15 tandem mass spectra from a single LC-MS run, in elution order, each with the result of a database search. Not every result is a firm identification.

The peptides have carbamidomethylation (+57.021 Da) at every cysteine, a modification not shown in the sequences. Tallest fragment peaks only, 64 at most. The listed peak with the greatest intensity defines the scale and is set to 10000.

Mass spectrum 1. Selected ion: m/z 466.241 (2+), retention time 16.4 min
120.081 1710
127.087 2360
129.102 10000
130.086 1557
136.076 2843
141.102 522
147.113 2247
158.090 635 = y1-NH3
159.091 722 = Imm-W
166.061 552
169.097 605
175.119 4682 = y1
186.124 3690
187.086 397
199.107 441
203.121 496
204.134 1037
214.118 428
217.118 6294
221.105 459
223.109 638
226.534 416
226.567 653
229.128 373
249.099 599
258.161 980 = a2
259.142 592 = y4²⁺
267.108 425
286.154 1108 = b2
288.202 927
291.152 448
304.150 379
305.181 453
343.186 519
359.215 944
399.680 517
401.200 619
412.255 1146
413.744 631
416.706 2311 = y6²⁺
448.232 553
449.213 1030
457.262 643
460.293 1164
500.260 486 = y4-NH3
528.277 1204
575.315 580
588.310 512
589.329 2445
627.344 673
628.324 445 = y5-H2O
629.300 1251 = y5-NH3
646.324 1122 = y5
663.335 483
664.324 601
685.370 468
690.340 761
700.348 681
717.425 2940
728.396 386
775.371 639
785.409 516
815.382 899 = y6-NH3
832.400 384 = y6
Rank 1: VWEEGRR
Confidence: tentative, 55%
Next best: none
Probable second peptide in the scan: RLEEVTGK/2 at m/z 466.26, with y1 147.113, y2 204.134, y3 305.181, b4 528.277, b5 627.344, b6 728.396, b7 785.409

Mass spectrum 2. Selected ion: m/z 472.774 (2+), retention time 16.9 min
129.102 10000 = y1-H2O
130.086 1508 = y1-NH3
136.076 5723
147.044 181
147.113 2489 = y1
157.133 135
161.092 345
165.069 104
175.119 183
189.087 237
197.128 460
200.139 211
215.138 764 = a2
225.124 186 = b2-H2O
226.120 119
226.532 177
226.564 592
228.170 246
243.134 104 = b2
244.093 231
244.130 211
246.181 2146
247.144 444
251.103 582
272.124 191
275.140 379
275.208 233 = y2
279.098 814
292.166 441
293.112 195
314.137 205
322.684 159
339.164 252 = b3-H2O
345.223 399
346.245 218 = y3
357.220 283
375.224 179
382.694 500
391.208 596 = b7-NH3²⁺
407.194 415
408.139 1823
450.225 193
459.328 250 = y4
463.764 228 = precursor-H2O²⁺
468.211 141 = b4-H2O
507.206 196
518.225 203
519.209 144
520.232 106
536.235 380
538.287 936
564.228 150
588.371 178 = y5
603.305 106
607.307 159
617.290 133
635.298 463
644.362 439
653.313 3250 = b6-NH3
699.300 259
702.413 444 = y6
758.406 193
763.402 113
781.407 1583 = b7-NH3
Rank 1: ELNEIAKK
Confidence: good, 95%
Next best: none
Modified residues: none; Taxon: Fervidobacterium pennivorans

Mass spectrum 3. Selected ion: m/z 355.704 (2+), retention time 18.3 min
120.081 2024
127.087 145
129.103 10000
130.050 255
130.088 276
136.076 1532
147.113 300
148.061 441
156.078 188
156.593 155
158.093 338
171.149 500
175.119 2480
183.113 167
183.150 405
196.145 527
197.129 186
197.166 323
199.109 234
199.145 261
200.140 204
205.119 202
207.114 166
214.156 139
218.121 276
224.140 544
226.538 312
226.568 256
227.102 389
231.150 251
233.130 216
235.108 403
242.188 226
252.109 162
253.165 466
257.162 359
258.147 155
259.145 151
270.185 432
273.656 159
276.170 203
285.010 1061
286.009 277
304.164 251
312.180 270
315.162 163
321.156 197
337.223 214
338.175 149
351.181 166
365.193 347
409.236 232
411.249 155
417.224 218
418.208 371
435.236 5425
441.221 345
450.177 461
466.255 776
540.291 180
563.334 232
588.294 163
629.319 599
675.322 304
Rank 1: unidentified

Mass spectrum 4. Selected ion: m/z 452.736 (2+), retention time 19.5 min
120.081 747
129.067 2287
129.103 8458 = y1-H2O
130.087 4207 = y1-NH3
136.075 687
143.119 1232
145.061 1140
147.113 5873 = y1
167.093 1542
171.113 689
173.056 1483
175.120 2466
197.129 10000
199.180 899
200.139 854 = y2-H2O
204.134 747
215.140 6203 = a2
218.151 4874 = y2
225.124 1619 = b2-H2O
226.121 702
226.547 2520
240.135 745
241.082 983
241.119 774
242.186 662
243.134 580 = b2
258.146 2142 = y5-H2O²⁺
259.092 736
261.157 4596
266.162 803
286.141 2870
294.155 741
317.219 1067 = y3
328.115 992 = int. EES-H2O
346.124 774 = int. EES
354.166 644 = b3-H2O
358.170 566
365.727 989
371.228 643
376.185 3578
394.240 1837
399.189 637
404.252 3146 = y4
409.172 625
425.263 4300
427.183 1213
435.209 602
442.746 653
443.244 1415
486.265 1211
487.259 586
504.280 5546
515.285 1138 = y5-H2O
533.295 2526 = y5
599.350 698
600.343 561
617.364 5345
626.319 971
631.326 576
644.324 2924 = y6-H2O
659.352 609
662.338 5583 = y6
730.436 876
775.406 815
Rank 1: EIEESVAK
Confidence: firm, 99%
Next best: none
Modified residues: none; Taxon: Fervidobacterium pennivorans

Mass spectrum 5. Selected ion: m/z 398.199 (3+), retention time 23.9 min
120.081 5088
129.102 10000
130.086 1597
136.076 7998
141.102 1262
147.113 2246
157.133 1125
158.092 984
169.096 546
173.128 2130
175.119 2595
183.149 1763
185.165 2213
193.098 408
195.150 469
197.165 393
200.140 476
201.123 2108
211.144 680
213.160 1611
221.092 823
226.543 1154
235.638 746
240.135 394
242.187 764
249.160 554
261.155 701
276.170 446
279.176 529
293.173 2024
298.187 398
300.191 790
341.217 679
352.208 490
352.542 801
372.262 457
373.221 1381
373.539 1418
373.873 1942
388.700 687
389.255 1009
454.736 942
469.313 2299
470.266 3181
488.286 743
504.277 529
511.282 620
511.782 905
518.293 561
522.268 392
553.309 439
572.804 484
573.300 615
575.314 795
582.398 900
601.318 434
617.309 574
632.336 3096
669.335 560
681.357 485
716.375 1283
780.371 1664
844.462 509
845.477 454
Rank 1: unknown

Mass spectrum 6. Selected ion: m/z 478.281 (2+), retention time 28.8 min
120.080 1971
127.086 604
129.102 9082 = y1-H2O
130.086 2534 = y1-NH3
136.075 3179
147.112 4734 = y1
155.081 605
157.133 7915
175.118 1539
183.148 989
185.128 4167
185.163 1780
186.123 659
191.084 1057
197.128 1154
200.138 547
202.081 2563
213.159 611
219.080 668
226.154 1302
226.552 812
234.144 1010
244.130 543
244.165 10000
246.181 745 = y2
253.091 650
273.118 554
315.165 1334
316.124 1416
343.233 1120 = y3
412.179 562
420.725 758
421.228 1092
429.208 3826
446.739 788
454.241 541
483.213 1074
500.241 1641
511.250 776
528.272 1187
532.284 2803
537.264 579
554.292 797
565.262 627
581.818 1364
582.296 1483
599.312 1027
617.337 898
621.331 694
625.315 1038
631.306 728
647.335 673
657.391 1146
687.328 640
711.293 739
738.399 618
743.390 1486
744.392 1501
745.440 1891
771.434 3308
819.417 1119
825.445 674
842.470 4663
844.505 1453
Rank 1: KEQINPVK
Confidence: speculative, 25%
Next best: none

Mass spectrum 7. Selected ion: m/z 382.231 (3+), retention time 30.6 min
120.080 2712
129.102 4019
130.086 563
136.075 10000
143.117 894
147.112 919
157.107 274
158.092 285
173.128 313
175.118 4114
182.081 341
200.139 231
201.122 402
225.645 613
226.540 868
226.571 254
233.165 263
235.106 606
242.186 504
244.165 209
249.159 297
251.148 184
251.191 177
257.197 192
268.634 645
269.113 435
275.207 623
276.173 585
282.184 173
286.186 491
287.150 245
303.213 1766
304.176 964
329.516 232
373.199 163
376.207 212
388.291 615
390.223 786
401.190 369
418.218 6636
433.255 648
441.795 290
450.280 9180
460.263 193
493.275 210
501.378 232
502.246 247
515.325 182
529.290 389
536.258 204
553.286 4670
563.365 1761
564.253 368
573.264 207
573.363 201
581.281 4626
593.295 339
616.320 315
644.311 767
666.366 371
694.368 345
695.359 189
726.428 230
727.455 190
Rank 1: no confident match
Several fragments fit a peptide of similar m/z: RFNYIFKR/3 at m/z 381.88, with y1 175.118, y2 303.213, b2 304.176, b3 418.218, y3 450.280, y4 563.365, b4 581.281, b5 694.368, y5 726.428

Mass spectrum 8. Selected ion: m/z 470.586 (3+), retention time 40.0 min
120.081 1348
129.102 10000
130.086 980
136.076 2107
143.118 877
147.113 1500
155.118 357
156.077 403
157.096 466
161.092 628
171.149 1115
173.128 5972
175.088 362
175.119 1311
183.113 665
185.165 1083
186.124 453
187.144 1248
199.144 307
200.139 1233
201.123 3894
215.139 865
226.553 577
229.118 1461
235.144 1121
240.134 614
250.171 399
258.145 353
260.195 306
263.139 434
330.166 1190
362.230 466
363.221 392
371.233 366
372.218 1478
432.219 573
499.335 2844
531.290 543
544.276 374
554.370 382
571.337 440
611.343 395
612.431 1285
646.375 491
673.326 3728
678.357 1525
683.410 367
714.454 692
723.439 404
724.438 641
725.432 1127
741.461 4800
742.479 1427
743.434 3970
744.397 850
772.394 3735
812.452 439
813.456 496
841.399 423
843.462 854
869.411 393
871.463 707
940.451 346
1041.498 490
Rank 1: not identified

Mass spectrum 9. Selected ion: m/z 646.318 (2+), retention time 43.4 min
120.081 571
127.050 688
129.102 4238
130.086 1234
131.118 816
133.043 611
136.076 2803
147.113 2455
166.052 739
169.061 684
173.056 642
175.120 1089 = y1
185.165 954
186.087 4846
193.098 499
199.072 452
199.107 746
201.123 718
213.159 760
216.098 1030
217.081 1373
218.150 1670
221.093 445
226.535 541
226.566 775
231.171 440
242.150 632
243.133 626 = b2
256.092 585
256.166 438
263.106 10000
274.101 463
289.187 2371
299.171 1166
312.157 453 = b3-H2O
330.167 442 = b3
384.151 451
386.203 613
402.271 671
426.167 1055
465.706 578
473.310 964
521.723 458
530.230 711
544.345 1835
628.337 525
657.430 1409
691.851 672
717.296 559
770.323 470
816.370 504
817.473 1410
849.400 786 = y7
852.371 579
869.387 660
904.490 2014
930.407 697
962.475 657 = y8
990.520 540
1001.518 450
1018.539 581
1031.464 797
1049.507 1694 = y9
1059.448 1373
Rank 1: LESITTDDIER
Confidence: tentative, 40%
Next best: none

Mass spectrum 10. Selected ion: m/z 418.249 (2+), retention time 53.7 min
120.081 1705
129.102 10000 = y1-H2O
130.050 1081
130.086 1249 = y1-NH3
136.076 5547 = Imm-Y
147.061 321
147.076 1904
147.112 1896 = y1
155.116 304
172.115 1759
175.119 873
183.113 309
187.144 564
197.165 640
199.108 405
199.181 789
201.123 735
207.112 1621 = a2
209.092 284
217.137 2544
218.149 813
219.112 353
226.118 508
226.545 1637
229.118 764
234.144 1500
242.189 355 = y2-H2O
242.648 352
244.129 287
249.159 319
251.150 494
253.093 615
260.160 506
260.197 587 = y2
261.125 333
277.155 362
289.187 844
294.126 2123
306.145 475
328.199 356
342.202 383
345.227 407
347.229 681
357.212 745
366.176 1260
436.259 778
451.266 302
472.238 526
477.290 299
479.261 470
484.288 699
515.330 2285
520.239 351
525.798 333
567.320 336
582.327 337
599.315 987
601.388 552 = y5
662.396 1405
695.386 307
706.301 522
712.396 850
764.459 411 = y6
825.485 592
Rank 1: AYDIILK
Confidence: fair, 65%
Next best: none

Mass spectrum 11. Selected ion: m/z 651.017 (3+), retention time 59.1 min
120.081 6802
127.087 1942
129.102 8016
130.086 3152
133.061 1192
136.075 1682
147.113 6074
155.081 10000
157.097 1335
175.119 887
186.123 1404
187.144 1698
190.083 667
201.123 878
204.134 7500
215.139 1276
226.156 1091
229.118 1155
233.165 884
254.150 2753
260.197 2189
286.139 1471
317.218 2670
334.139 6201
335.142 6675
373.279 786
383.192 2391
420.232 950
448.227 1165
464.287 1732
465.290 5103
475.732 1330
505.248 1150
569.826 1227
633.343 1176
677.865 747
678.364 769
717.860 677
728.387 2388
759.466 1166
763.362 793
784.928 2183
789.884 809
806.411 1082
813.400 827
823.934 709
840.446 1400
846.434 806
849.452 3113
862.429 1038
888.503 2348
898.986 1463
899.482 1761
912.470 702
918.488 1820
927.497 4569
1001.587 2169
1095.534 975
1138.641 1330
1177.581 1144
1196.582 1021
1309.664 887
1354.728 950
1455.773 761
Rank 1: no reliable match

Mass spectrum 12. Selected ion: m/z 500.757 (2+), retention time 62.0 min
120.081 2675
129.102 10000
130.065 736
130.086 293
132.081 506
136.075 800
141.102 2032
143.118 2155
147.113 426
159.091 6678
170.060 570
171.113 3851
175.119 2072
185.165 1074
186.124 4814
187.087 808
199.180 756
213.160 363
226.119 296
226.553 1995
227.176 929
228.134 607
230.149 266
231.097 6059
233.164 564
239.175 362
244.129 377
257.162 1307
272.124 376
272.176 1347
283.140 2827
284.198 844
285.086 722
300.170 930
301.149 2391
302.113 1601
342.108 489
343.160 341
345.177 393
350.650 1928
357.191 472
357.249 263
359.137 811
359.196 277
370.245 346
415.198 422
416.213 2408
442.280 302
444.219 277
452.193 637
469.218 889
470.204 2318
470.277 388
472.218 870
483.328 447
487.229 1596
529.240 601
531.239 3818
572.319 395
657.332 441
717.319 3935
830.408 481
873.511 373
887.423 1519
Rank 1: unknown

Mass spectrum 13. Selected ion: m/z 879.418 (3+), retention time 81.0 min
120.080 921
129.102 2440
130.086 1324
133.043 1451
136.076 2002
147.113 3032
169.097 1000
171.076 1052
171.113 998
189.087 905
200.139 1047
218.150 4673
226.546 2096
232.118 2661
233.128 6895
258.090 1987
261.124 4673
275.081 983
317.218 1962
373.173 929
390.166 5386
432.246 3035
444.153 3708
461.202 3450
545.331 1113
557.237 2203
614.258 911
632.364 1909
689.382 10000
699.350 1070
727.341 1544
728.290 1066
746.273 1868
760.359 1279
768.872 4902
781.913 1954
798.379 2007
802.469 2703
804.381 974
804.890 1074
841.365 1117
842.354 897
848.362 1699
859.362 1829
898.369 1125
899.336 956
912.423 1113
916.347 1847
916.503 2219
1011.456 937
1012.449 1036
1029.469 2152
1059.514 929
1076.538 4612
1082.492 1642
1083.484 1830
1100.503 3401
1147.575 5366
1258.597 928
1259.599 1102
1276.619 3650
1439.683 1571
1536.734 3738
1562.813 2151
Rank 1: no confident match

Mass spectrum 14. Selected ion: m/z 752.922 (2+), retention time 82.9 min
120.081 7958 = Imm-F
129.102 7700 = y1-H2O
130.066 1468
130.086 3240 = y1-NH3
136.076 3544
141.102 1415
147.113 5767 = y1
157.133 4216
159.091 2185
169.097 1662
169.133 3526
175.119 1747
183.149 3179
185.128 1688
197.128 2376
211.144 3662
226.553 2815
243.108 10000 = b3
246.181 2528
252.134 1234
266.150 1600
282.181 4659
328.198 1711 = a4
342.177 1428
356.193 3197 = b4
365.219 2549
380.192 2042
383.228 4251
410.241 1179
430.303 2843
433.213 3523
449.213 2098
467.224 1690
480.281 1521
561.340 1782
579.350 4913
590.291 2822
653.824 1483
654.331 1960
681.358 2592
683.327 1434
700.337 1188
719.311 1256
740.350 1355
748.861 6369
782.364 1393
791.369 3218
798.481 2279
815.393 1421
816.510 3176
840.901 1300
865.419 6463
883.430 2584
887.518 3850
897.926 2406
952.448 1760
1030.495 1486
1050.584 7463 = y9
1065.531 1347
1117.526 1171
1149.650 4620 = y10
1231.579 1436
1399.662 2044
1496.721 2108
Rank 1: NGALVFEGKLESLK
Confidence: fair, 75%
Next best: none

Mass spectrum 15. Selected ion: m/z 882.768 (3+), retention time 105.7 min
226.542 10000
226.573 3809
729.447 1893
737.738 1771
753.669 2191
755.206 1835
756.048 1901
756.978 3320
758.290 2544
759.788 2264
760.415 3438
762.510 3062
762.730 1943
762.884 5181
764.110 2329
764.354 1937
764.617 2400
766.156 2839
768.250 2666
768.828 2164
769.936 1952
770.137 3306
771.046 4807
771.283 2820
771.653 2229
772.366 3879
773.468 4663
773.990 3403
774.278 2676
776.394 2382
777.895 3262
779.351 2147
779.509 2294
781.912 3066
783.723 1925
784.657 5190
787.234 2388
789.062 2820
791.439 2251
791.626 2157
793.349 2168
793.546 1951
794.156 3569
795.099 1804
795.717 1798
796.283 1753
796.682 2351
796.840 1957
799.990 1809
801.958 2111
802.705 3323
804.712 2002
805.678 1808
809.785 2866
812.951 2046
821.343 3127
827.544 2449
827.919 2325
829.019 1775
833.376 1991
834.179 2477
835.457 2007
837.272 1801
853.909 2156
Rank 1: no reliable match

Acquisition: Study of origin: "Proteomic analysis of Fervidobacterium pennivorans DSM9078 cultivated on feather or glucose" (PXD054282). The sample comes from Fervidobacterium pennivorans DSM 9078. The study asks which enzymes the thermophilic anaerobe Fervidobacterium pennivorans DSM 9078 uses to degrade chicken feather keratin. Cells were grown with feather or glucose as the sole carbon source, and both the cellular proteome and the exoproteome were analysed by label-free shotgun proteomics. Digestion: trypsin. Acquisition instrument: Orbitrap Exploris 480.